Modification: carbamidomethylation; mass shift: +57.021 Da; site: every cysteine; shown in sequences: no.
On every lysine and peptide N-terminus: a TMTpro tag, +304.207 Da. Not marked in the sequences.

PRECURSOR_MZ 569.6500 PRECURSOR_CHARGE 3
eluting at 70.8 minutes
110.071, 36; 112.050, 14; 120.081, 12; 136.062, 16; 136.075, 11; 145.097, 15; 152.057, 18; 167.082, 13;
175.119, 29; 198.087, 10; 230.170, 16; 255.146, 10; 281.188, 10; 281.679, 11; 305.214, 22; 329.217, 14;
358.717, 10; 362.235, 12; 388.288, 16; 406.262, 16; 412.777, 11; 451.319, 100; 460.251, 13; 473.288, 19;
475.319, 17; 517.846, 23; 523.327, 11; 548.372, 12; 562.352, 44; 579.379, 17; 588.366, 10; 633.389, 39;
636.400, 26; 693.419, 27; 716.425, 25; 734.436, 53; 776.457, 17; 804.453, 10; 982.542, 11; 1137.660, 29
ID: GLSATVT[Phospho]GGQK, secure
Modified residues: phosphorylation on T7
Matched intensity: 50%
Cleavages seen: 9 of 10
Observed mass: 1705.928 Da
Order taken from the database: V6-T7
Ion assignments:
110.071, 36 ?; 112.050, 14 ?; 120.081, 12 ?; 136.062, 16 ?; 136.075, 11 ?; 145.097, 15 ?; 152.057, 18 ?; 167.082, 13 ?;
175.119, 29 ?; 198.087, 10 ?; 230.170, 16 ?; 255.146, 10 ?; 281.188, 10 ?; 281.679, 11 y(2)-NH3^2; 305.214, 22 cleaved tag; 329.217, 14 ?;
358.717, 10 ?; 362.235, 12 b(1); 388.288, 16 ?; 406.262, 16 ?; 412.777, 11 ?; 451.319, 100 y(1); 460.251, 13 ?; 473.288, 19 ?;
475.319, 17 b(2); 517.846, 23 ?; 523.327, 11 ?; 548.372, 12 ?; 562.352, 44 b(3); 579.379, 17 y(2); 588.366, 10 ?; 633.389, 39 b(4);
636.400, 26 y(3); 693.419, 27 y(4); 716.425, 25 b(5)-H2O; 734.436, 53 b(5); 776.457, 17 y(5)-H3PO4; 804.453, 10 ?; 982.542, 11 ?; 1137.660, 29 ?

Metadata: Sample from Rattus norvegicus. Recorded for this sample: material: hippocampus; time: young adult (8 weeks old at start); extract: phosphopeptide enrichment; tmt mix: ethanol gavage and water gavage rats; fraction: 10. The digesting enzyme was trypsin. Mass spectrometer used: Q Exactive HF.